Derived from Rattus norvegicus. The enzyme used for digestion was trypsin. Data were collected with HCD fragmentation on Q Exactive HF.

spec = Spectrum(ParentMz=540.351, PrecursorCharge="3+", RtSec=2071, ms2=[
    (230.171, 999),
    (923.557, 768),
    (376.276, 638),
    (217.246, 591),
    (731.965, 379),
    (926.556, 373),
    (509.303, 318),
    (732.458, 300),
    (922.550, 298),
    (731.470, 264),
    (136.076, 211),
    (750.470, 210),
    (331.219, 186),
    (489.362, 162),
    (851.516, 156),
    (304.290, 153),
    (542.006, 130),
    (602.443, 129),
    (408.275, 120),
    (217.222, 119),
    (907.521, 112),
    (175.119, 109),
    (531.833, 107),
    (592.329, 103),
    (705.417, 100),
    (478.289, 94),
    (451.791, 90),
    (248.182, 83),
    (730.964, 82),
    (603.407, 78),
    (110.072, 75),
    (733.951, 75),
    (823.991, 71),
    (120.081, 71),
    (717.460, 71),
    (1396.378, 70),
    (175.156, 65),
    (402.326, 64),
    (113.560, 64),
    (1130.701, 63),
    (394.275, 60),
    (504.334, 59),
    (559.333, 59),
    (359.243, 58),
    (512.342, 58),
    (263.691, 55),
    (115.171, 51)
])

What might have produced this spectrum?
(+229.16)-K(+229.16)EVSDLIK(+229.16)
Confidence: 99%

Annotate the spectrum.
230.171: tag ion | 359.243: y4^2 | 376.276: y1 | 408.275: b3^2 | 451.791: b4^2 | 489.362: y2 | 509.303: b5^2 | 602.443: y3 | 717.460: y4 | 1130.701: b6

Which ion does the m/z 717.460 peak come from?
Peak at m/z 717.460, assigned y4: the last 4 residues (DLIK), charge 1+.

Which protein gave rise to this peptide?
Nucleoporin 205 (Nup205, A0A8I5ZJ67), residues 256 to 263.